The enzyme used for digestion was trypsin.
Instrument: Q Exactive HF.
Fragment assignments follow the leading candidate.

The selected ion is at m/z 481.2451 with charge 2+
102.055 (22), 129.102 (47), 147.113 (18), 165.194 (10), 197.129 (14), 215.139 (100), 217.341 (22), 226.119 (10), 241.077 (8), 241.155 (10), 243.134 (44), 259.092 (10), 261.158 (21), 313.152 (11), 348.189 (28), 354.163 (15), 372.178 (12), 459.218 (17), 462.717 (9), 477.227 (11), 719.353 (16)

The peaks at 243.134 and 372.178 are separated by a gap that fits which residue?
They sit 129.044 apart, and that matches glutamate (E) (residue mass 129.043).

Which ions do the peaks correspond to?
imm(E) (102.055), y1-H2O+ (129.102), y1+ (147.113), a2+ (215.139), b2+ (243.134), internal-EE (259.092), y2+ (261.158), y3+ (348.189), b3-H2O+ (354.163), b3+ (372.178), y4-H2O+ (459.218), y4+ (477.227), y6+ (719.353)

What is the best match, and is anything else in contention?
LEEIESNK
Probability correct: 99%

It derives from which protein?
GMP synthase [glutamine-hydrolyzing] subunit A (guaAA, Q58970), residues 35 to 42.